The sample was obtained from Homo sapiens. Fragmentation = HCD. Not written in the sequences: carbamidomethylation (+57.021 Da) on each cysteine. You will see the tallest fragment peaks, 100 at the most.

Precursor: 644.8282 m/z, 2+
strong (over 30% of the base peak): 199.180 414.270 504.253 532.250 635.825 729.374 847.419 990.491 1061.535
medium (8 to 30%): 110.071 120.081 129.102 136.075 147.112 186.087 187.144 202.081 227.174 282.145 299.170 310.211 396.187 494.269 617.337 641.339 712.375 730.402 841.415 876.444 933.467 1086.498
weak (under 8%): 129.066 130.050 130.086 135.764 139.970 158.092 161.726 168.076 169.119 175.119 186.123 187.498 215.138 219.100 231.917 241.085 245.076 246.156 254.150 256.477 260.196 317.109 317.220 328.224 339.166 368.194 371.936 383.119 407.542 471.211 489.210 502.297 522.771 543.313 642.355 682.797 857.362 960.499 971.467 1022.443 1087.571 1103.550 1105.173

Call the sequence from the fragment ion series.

In neutral form, the 2+ precursor at m/z 644.8282 has a mass of 1287.642 Da.

y series, read from the C-terminus, beginning at water plus a proton (19.018):
y1 147.112: +128.094 = K
y2 260.196: +113.084 = L/I
y3 317.220: +57.024 = G
y4 414.270: +97.050 = P
y5 543.313: +129.043 = E
y(n) 729.374: +186.061 = a gap (could be W, or A + D, or E + G, in either order)
y(n) 876.444: +147.070 = F
y(n) 933.467: +57.023 = G
y(n) 990.491: +57.024 = G
What is left from the last y ion to MH+: 298.16 = residues not identified by this step

With a proton (1.007) as the starting point, the b ladder from the N-terminus reads:
b2 186.087: +185.080 = a gap (could be A + N, or G + Q, in either order)
b3 299.170: +113.083 = L/I

Together the steps give [gap 185.080]LGGF[gap 186.061]EPGLK, with each open stretch written as its mass. L = Leu or Ile.

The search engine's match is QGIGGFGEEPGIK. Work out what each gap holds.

QG weighs 185.080, for the gap of 185.080.
GE weighs 186.064, for the gap of 186.061.
Calculated mass 1287.646 Da; observed 1287.642 Da.

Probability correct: 0.99
Peak labels: {"immonium F": 120.081, "y1-H2O": 129.102, "y1-NH3": 130.086, "y1": 147.112, "a2": 158.092, "b2-H2O": 168.076, "b2": 186.087, "y2": 260.196, "b3-NH3": 282.145, "b3": 299.170, "y3": 317.220, "b4-NH3": 339.166, "b5-NH3": 396.187, "y4": 414.270, "y5": 543.313, "precursor-H2O++": 635.825, "y7": 729.374, "y8": 876.444, "y9": 933.467, "y10": 990.491}